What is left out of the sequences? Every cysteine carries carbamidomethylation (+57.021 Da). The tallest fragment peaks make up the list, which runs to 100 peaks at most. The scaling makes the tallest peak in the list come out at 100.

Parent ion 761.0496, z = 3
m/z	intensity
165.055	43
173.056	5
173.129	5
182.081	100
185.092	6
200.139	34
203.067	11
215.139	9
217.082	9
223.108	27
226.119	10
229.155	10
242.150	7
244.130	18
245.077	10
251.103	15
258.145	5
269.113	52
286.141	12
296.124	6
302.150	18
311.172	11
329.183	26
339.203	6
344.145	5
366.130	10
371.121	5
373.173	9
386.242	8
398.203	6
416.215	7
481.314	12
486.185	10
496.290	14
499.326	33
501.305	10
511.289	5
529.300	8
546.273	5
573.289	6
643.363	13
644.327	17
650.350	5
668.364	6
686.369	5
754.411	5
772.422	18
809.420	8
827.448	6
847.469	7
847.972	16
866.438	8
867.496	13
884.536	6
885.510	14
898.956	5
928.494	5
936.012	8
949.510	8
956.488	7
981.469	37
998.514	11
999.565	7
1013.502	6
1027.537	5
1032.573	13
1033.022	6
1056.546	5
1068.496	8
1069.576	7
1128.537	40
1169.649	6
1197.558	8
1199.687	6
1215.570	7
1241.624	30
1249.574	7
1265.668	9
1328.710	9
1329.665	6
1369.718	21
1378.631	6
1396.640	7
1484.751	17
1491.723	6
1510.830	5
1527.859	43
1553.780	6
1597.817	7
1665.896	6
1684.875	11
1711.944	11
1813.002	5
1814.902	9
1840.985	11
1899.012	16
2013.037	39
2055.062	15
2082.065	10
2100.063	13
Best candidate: AKESIDKIFPRIEPSEGDSY [0.99]
PTMs: none
Molecular formula: C101H157N25O35
Calculated monoisotopic mass: 2280.1274 Da
Matched intensity: 50%
Bond coverage: 15 of 19
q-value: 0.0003
Taxon: Caenorhabditis elegans
Measured neutral mass: 2280.127 Da
Order taken from the database: A1-K2, P10-R11, I12-E13, P14-S15
Fragment annotation:
173.056: int. GD
182.081: y1
185.092: int. PS
200.139: b2
203.067: int. DS
217.082: int. ES
244.130: int. DK
251.103: y2-H2O
258.145: int. KE
269.113: y2
311.172: b3-H2O
329.183: b3
366.130: y3-H2O
398.203: b4-H2O
416.215: b4
486.185: int. PSEGD
496.290: int. PRIE
501.305: a5
511.289: b5-H2O
529.300: b5
643.363: b11++
644.327: b6
754.411: b7-H2O
772.422: b7
847.469: b15-H2O++
867.496: b8-H2O
885.510: b8
949.510: b17++
998.514: b18-NH3++
1032.573: b9
1249.574: y11
1378.631: y12-H2O
1396.640: y12
1491.723: y13-H2O
1510.830: b13-NH3
1527.859: b13
1711.944: b15
1813.002: a16
1840.985: b16
2013.037: b18
2082.065: b19-H2O
2100.063: b19

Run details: Organism(s): Caenorhabditis elegans. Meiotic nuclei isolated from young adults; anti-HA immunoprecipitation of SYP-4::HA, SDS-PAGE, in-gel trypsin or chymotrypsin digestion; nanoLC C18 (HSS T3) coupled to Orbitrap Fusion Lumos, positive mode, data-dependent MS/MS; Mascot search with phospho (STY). Recorded for this sample: strain: syp-4::ha(ie29); gfp::cosa-1(meIs8); genotype: HA-tagged SYP-4, GFP-tagged COSA-1; material: meiotic nuclei from germline; time: young adult (48 hours after L1); medium: peptone-enriched nematode growth medium with E. coli OP50; treatment: bait: anti-HA antibody (SYP-4::HA); extract: anti-HA immunoprecipitation, in-gel digestion. Proteins were cut into peptides with chymotrypsin.